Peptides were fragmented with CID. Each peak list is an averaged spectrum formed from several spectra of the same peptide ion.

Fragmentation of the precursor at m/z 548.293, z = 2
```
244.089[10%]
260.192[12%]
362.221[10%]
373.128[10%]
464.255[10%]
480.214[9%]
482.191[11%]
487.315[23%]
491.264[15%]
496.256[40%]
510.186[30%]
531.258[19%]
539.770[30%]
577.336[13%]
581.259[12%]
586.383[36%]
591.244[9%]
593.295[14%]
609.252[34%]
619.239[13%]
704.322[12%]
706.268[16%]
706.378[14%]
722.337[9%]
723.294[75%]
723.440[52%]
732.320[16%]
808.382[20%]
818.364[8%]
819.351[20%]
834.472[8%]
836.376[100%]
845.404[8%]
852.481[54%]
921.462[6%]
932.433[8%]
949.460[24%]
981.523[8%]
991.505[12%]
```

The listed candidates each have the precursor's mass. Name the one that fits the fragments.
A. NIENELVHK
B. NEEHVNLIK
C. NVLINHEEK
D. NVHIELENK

B: NEEHVNLIK. In terms of matched b and y ions, the counts are 3 for A, 15 for B, 3 for C and 6 for D.

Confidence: secure, 99%
Peaks accounted for: 244.089 is b2 | 260.192 is y2 | 362.221 is y6^2+ | 373.128 is b3 | 464.255 is internal HVNL | 480.214 is internal EHVN | 482.191 is a4 | 487.315 is y4 | 491.264 is y8^2+ | 510.186 is b4 | 539.770 is prec-17^2+ | 581.259 is a5 | 586.383 is y5 | 591.244 is b5-18 | 609.252 is b5 | 706.268 is b6-17 | 723.294 is b6 | 723.440 is y6 | 808.382 is a7 | 818.364 is b7-18 | 819.351 is b7-17 | 834.472 is y7-18 | 836.376 is b7 | 852.481 is y7 | 921.462 is a8 | 932.433 is b8-17 | 949.460 is b8 | 981.523 is y8